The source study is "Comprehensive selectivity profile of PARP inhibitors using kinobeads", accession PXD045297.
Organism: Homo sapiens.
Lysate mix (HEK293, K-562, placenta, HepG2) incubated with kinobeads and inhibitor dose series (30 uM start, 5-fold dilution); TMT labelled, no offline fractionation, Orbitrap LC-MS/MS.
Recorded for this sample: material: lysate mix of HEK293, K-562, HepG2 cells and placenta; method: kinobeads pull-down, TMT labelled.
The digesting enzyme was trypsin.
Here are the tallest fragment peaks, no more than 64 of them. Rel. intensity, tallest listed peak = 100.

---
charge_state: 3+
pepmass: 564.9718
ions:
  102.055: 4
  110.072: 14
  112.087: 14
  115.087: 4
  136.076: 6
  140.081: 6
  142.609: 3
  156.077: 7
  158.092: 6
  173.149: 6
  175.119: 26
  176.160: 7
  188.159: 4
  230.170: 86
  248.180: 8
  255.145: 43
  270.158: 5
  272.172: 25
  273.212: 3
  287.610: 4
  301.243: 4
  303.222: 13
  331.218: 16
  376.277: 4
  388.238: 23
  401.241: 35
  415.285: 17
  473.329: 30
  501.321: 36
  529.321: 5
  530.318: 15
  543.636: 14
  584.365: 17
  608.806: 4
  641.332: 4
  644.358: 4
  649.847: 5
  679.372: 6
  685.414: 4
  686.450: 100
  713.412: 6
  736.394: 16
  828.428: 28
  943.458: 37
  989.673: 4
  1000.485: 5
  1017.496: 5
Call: (tmt)-TGLM(ox)EDDGK(tmt)PR
Confidence: 99%
Lower-ranked matches: none
Modifications: a TMT 6/10/11-plex tag on the N-terminus, oxidation on M4 and a TMT 6/10/11-plex tag on K9
Chemical formula: C65[13C]8H123N17[15N]2O24S
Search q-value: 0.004
Source protein: Ribosomal protein S6 kinase alpha-1 (RPS6KA1, Q15418)
Species: Homo sapiens
Peak annotations: 102.055 is immonium E | 112.087 is immonium R-NH3 | 158.092 is y1-NH3 | 175.119 is y1 | 230.170 is tag ion | 255.145 is y2-NH3 | 272.172 is y2 | 303.222 is a1 | 331.218 is b1 | 388.238 is b2 | 401.241 is y5(2+) | 415.285 is int GK(tmt) | 473.329 is a3 | 501.321 is b3 | 543.636 is precursor-CH4SO(3+) | 686.450 is y4 | 828.428 is b6-CH4SO | 943.458 is b7-CH4SO